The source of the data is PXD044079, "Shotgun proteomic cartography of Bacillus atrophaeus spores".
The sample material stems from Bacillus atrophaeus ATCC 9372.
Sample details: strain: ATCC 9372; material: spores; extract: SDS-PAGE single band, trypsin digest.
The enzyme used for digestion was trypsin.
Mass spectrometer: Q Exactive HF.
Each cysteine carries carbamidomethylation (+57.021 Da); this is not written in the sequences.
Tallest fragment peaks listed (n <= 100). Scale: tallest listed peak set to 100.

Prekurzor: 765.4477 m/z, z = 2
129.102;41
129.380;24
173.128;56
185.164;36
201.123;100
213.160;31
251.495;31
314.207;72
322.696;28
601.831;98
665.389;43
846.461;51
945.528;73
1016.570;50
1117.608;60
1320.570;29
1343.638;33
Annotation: 129.102 is y1-H2O, 173.128 is a2, 185.164 is int(VI-CO), 201.123 is b2, 213.160 is int(VI), 314.207 is b3, 665.389 is y13++, 846.461 is y8, 945.528 is y9, 1016.570 is y10, 1117.608 is y11
Interpretation: TVIVTAVTGKNELGK
Confidence in the match: 0.90
Elemental formula: C67H120N18O22; Calculated mass: 1528.8825 Da; Error: -1.1 ppm; Bond coverage: 6 of 14; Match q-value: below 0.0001; Source protein: Acyl-CoA dehydrogenase, short-chain specific (BATR1942_07185, A0ABM5LX68); Taxon: Bacillus atrophaeus; Measured neutral mass: 1528.881 Da; Stretches of unproven order: T1-V2, T8-K15